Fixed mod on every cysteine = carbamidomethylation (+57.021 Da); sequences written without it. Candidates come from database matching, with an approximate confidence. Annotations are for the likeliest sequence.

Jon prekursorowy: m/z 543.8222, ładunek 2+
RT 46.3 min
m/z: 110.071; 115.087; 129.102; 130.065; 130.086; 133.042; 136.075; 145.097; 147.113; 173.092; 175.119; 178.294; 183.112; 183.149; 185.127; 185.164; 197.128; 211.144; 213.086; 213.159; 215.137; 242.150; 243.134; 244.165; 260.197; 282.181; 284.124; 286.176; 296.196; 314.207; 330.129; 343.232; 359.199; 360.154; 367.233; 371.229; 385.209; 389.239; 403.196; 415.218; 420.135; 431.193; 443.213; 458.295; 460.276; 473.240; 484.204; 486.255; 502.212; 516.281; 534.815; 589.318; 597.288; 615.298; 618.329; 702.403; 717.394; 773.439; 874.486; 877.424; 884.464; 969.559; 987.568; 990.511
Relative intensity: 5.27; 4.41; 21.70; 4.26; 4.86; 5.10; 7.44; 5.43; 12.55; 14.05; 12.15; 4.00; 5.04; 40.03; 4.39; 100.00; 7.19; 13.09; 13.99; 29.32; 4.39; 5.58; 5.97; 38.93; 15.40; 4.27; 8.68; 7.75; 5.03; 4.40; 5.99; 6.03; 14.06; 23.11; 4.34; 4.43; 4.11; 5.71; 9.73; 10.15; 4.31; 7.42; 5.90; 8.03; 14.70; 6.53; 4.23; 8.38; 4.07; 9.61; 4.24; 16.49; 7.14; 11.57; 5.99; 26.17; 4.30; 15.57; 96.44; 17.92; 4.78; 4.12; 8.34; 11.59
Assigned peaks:
ion	m/z
y1	147.113
y2	260.197
y3	389.239
y4	460.276
y5	589.318
y6	702.403
y7	773.439
y8	874.486
y9	987.568
b2	213.159
b3	314.207
y1-H2O	129.102
y1-NH3	130.086
y3-H2O	371.229
y9-H2O	969.559
b3-H2O	296.196
b4-H2O	367.233
a2	185.164
precursor-H2O++	534.815
TA-CO internal	145.097
TA internal	173.092
AI internal	185.127
IT-H2O internal	197.128
IT internal	215.137
IE internal	243.134
ITA internal	286.176
EAE internal	330.129
AIEA internal	385.209
TAIE internal	415.218
IEAE internal	443.213
Putative IDs: {"VITAIEAELK": "confident, 99%"}
Modifications: none | Molecular formula: C49H87N11O16 | Precursor error: -3.1 ppm | Bond coverage: 9 of 9 | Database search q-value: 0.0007 | Measured neutral mass: 1085.630 Da | Order not shown by the fragments: none

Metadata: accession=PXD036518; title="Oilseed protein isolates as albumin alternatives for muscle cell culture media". Conditions of this sample: organism: Brassica napus; material: rapeseed protein isolate; extract: alkaline extraction, acid precipitation, soluble at pH 7.2, ultrafiltration 3 kDa. The digesting enzyme was trypsin. Spectra were acquired by HCD fragmentation; the instrument was Orbitrap Exploris 480.